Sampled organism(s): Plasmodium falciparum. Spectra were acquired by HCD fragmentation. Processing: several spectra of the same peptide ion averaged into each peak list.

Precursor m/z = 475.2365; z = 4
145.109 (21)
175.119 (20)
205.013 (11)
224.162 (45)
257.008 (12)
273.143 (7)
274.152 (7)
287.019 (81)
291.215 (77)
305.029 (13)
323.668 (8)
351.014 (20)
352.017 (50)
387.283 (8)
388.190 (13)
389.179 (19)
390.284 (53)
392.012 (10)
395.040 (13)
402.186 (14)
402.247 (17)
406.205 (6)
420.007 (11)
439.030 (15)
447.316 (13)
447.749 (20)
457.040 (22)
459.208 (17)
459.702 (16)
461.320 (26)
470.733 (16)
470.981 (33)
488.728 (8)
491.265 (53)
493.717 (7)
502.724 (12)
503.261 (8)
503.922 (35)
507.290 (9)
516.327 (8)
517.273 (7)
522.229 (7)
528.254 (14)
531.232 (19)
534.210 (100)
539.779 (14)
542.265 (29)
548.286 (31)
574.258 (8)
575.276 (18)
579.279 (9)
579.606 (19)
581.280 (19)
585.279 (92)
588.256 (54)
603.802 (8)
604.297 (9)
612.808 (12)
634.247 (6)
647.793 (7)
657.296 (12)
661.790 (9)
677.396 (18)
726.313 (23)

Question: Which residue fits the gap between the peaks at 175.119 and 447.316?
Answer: With a residue mass of 272.197, lysine (K) with an iTRAQ 4-plex tag matches the gap of 272.197.

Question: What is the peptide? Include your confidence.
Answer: [iTRAQ4plex]-EDREENSGNFEK[iTRAQ4plex]R (99%)

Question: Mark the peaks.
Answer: y1 = 175.119, y2 = 447.316, y2++ = 224.162, y6++ = 447.749, y7++ = 491.265, y8++ = 548.286, y9++ = 612.808, y11+++ = 503.922, y12+++ = 542.265, b1 = 274.152, b2 = 389.179, b3++ = 273.143, b5++ = 402.186, b6++ = 459.208, b7++ = 502.724, b8++ = 531.232, b9++ = 588.256, b10++ = 661.790, b11++ = 726.313, b12+++ = 575.276, y8-NH3++ = 539.779, y9-H2O++ = 603.802, y9-NH3++ = 604.297, b3-NH3 = 528.254, b4-NH3 = 657.296, b7-H2O++ = 493.717, b8-H2O++ = 522.229, parent-H2O++++ = 470.733, parent-NH3++++ = 470.981, int EK[iTRAQ4plex] = 402.247, whole tag = 145.109, b6++ 13C = 459.702